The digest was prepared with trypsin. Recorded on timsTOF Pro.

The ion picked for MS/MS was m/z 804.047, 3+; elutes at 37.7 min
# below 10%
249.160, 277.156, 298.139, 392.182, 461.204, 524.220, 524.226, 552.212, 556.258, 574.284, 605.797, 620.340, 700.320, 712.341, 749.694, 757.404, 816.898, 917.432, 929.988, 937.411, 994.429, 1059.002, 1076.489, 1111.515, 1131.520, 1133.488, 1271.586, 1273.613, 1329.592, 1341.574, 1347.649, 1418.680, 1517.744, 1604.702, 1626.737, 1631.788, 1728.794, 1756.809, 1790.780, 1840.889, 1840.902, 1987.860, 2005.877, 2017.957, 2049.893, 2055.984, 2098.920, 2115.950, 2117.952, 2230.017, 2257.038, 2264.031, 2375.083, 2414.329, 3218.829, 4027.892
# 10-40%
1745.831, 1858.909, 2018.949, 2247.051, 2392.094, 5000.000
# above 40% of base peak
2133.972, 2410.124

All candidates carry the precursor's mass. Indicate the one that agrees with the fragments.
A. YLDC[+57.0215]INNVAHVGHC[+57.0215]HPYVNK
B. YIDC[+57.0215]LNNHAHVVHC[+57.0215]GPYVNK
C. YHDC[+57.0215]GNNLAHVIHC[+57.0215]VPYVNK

Pick A, YLDC[+57.0215]INNVAHVGHC[+57.0215]HPYVNK. Tally of matched b and y ions: 20 for A, 13 for B and 4 for C.

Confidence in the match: 99%
Annotation:
- 249.160: a2
- 277.156: b2
- 392.182: b3
- 524.220: a4
- 552.212: b4
- 556.258: y9++
- 605.797: y10++
- 620.340: y5
- 749.694: y19+++
- 757.404: y6
- 917.432: y7
- 1111.515: y9
- 1347.649: y11
- 1418.680: y12
- 1517.744: y13
- 1631.788: y14
- 1728.794: y15-NH3
- 1745.831: y15
- 1790.780: b15
- 1858.909: y16
- 2018.949: y17
- 2115.950: y18-H2O
- 2133.972: y18
- 2230.017: y19-NH3
- 2247.051: y19
- 2264.031: b19
- 2410.124: precursor